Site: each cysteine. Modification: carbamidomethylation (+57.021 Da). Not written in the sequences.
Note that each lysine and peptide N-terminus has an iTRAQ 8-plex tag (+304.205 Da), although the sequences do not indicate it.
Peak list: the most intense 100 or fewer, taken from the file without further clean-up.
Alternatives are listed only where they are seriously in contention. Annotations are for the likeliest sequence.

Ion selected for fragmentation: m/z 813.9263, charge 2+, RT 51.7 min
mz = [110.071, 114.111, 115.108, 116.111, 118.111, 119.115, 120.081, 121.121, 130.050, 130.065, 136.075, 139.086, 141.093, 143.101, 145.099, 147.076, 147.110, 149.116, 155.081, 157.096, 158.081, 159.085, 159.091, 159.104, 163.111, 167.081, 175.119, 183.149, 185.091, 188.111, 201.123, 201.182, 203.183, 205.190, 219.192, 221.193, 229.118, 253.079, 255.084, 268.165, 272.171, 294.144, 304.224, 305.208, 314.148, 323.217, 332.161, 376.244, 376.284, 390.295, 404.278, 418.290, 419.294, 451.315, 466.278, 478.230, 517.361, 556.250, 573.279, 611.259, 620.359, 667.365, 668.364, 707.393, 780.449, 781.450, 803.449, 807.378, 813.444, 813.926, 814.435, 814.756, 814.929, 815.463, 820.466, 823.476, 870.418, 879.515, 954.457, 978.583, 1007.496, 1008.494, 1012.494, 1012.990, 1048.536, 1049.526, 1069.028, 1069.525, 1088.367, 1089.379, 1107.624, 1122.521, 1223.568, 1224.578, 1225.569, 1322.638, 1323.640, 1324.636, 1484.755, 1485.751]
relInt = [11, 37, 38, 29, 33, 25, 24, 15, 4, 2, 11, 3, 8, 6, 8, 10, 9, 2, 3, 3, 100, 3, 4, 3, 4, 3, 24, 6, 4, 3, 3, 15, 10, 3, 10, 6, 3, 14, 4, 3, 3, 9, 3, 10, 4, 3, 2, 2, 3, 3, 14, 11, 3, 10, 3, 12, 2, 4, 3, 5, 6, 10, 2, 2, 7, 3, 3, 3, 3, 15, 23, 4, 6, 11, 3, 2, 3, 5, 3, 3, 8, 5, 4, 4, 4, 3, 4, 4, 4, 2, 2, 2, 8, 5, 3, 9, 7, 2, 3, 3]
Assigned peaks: 175.12 = y1 +R, 573.28 = y4 +PWD, 807.38 = y6 +FS, 1007.50 = y8 +SL, 1122.52 = y9 +D, 1223.57 = y10 +T, 404.28 = b1 +V, 620.36 = b3 +TD, 707.39 = b4 +S, 820.47 = b5 +L, 556.25 = y4-NH3, 376.28 = a1, 813.93 = prec++, 159.09 = Imm-W, 114.11 = tag reporter, 115.11 = tag reporter, 116.11 = tag reporter, 118.11 = tag reporter, 119.12 = tag reporter, 121.12 = tag reporter, 814.44 = prec++ iso1, 1008.49 = y8 iso1, 1224.58 = y10 iso1
Best hit: VTDSLFSPWDR
Posterior probability: 0.99
Calculated mass: 1625.8356 Da
Error: +1.5 ppm
Bonds covered: 7 of 10
From protein: Putative selenium-binding protein 1 (C7M84_005089, A0A3R7PLZ1)
Protein positions: 153-163
Specificity: one end was not made by the enzyme
Stretches of unproven order: F6-S7, P8-D10

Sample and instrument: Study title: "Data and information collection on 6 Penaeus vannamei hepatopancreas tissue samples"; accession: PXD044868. Origin (species): Penaeus vannamei. The sample: material: hepatopancreas; treatment: white spot syndrome virus infection; time: 12 h post infection. Cleaved with trypsin. MS instrument: Q Exactive HF.